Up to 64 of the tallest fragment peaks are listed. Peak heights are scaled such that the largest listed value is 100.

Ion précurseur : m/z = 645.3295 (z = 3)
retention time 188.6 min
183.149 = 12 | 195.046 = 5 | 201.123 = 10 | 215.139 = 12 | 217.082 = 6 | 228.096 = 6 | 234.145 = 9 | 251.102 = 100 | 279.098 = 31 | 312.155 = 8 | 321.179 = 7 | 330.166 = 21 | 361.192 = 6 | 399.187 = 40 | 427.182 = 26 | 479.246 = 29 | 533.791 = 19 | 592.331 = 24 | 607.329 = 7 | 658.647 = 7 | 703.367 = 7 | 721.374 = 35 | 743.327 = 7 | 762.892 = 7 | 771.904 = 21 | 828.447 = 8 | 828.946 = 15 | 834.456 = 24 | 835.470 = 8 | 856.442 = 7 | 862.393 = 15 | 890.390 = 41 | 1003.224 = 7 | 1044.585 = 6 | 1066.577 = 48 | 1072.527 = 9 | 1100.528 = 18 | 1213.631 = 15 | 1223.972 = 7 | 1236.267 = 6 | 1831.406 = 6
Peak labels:
| m/z | ion |
|---|---|
| 234.145 | y2 +SK |
| 321.179 | y3 +S |
| 479.246 | y5 +GT |
| 592.331 | y6 +L |
| 721.374 | y7 +E |
| 361.192 | y7²⁺ |
| 834.456 | y8 +I |
| 1044.585 | y10 +PI |
| 771.904 | y14²⁺ |
| 828.447 | y15²⁺ +L |
| 279.098 | b2 +DY |
| 743.327 | b6 |
| 890.390 | b7 +F |
| 1100.528 | b9 +PI |
| 703.367 | y7-H2O |
| 251.102 | a2 |
| 862.393 | a7 |
| 1072.527 | a9 |
| 215.139 | int(LT) |
| 828.946 | y15²⁺ iso1 |
Best hit: DYLTDLFPIIELGTSSK plus a sodium ion in place of a proton (+21.982 Da), site not determined
P(correct): 90%
Could also be: none in contention
Precursor neutral mass: 1932.967 Da

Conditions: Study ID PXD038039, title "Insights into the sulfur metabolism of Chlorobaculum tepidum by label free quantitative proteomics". The sample material stems from Chlorobaculum tepidum TLS. Sample details: material: whole cell lysate; time: 40 hours post incubation. The protease here was trypsin. Fragmentation technique: HCD.